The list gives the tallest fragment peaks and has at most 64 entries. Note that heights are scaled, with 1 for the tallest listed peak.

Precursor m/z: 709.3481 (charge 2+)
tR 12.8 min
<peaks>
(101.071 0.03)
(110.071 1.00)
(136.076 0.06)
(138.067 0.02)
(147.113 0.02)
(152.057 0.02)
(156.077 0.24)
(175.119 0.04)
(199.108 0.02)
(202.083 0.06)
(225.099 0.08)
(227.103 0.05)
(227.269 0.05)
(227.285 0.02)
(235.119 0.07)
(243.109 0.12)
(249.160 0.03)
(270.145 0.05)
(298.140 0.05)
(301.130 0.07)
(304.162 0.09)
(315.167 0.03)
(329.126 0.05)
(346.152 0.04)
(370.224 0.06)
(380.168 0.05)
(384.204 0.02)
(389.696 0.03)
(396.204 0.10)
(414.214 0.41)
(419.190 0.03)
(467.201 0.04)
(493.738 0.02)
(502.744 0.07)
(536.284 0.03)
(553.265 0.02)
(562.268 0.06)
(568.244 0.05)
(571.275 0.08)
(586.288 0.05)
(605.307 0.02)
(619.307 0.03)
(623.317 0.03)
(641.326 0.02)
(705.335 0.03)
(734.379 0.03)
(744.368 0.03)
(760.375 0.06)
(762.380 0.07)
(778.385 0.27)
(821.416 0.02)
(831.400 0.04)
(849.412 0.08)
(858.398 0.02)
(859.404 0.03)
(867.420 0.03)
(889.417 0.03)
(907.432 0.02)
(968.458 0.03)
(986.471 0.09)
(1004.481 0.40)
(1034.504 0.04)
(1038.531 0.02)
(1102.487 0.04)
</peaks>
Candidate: IYHPEPLTSHSH, 99%
PTMs: none | Chemical formula: C64H92N18O19 | Calculated monoisotopic mass: 1416.6786 Da | Error: +2.1 ppm | Explained intensity: 73% | Cleavages seen: 9 of 11 | Peptide ends: one end was not made by the enzyme | Stretches of unproven order: I1-Y2, P6-L7
Fragment matches:
<peaks>
(101.071 0.03) "?"
(110.071 1.00) "imm(H)"
(136.076 0.06) "imm(Y)"
(138.067 0.02) "y1-H2O+"
(147.113 0.02) "?"
(152.057 0.02) "?"
(156.077 0.24) "y1+"
(175.119 0.04) "?"
(199.108 0.02) "int PE-CO"
(202.083 0.06) "?"
(225.099 0.08) "y2-H2O+"
(227.103 0.05) "int PE"
(227.269 0.05) "?"
(227.285 0.02) "?"
(235.119 0.07) "int HP"
(243.109 0.12) "y2+"
(249.160 0.03) "a2+"
(270.145 0.05) "?"
(298.140 0.05) "?"
(301.130 0.07) "int YH"
(304.162 0.09) "?"
(315.167 0.03) "?"
(329.126 0.05) "?"
(346.152 0.04) "?"
(370.224 0.06) "?"
(380.168 0.05) "y3+"
(384.204 0.02) "?"
(389.696 0.03) "y7++"
(396.204 0.10) "b3-H2O+"
(414.214 0.41) "b3+"
(419.190 0.03) "?"
(467.201 0.04) "y4+"
(493.738 0.02) "y9-H2O++"
(502.744 0.07) "y9++"
(536.284 0.03) "int PLTSH"
(553.265 0.02) "?"
(562.268 0.06) "y10-H2O++"
(568.244 0.05) "y5+"
(571.275 0.08) "y10++"
(586.288 0.05) "?"
(605.307 0.02) "?"
(619.307 0.03) "?"
(623.317 0.03) "int PLTSHS"
(641.326 0.02) "?"
(705.335 0.03) "?"
(734.379 0.03) "?"
(744.368 0.03) "?"
(760.375 0.06) "y7-H2O+"
(762.380 0.07) "?"
(778.385 0.27) "y7+"
(821.416 0.02) "?"
(831.400 0.04) "?"
(849.412 0.08) "?"
(858.398 0.02) "?"
(859.404 0.03) "?"
(867.420 0.03) "?"
(889.417 0.03) "y8-H2O+"
(907.432 0.02) "y8+"
(968.458 0.03) "?"
(986.471 0.09) "y9-H2O+"
(1004.481 0.40) "y9+"
(1034.504 0.04) "?"
(1038.531 0.02) "b9+"
(1102.487 0.04) "?"
</peaks>

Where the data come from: Proteolysis was carried out with trypsin. Fragmentation: HCD.